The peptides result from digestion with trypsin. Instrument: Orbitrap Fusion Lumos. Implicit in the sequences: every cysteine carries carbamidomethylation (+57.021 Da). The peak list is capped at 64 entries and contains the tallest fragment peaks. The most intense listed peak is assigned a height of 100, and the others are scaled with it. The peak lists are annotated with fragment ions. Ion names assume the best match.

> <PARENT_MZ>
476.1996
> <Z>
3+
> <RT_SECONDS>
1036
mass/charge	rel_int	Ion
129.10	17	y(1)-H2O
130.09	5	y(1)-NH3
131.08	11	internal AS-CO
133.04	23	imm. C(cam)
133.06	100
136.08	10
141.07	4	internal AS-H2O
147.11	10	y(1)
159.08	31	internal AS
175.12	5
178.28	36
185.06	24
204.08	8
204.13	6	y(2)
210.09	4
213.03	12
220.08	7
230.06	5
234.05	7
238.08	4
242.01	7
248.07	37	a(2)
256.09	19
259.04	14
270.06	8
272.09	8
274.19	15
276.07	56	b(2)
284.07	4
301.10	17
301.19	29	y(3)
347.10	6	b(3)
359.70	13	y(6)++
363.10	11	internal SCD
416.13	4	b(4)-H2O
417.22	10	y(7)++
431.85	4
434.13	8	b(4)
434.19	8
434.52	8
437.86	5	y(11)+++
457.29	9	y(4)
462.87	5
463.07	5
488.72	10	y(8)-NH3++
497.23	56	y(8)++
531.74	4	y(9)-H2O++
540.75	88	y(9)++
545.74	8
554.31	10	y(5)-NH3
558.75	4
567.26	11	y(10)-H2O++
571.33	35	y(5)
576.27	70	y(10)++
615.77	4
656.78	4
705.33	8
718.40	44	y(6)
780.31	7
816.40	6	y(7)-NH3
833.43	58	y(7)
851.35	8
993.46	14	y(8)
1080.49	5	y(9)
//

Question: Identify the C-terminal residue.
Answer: Lysine, symbol K.

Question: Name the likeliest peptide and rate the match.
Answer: DCASCDFNRPGK
Confidence: 99%